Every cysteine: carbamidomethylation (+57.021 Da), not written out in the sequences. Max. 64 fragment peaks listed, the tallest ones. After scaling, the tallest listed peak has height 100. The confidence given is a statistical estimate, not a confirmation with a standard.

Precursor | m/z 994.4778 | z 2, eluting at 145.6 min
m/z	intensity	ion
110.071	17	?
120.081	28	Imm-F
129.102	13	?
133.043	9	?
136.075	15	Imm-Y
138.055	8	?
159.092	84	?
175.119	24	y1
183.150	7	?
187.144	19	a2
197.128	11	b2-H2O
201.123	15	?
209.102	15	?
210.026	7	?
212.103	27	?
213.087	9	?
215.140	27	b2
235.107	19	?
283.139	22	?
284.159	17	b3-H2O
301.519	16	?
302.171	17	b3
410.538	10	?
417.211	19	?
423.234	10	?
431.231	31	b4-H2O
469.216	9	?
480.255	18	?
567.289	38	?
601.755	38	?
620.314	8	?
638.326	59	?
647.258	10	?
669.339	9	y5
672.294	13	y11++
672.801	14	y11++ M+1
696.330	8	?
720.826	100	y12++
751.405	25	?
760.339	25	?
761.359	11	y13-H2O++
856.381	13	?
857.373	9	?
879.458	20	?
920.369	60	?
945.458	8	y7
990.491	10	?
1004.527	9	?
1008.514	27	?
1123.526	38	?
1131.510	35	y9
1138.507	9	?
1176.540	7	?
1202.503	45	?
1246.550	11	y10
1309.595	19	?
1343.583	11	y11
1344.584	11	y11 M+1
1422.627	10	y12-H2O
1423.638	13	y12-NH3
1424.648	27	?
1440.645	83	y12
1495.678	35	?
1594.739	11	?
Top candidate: TISFVPPDGEFELMSYR
ID confidence: almost certain, 99%
Molecular formula: C91H134N20O28S | Calculated mass: 1986.9397 Da | Precursor error: +0.7 ppm | Explained intensity: 37% | Backbone bonds with an ion: 9 of 16 | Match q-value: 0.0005 | Precursor neutral mass: 1986.941 Da | Residues the ladder does not order: T1-I2, F4-V5, G9-E10, F11-E12, L13-Y16

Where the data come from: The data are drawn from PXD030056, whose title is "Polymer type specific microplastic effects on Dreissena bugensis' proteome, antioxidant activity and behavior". Taxonomy: Dreissena rostriformis bugensis. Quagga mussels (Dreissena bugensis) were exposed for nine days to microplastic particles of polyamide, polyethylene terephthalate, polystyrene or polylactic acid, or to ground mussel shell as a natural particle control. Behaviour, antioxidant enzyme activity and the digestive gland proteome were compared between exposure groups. Enzymatic digestion was performed using trypsin. The experiment used Q Exactive HF-X as its mass spectrometer.